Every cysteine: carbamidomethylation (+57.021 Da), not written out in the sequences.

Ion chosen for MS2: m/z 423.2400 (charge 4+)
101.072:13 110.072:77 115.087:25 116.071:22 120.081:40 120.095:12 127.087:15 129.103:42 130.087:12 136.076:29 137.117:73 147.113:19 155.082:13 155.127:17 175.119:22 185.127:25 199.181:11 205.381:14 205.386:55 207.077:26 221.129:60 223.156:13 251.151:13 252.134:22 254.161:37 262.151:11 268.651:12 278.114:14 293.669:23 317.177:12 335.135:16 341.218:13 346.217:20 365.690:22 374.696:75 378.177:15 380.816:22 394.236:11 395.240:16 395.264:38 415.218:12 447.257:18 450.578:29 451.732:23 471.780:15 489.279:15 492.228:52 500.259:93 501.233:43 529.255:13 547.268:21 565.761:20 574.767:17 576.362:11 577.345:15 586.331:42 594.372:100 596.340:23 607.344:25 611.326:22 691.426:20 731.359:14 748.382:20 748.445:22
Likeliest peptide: HGRKPGDPPGPPRPPK [0.99]
Modified residues: none
Chemical formula: C75H120N26O19
Calculated monoisotopic mass: 1688.9223 Da
Error: +5.1 ppm
Explained intensity: 38%
Backbone bonds with an ion: 7 of 15
Source protein: Splicing factor, arginine/serine-rich 19 (SCAF1, Q9H7N4)
Position in protein: 1280-1295
Observed mass: 1688.931 Da
Order not fixed by the main ion series: H1-R3, K4-D7, P12-R13
Ion assignments:
imm H 110.072
y1-H2O 129.103
y1-NH3 130.087
y1 147.113
int PPG 252.134
y3 341.218
y6++ 346.217
b7-H2O++ 365.690
b7++ 374.696
y13+++ 447.257
b13+++ 450.578
y9++ 471.780
b10++ 500.259
y5-NH3 577.345
y5 594.372
y6 691.426
b7-NH3 731.359
b7 748.382
y7 748.445

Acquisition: The sample derives from Homo sapiens. Conditions of this sample: strain: HEK293; material: cells; method: SILAC labelling; fraction: 01. The digesting enzyme was trypsin. Precursor fragmentation: HCD.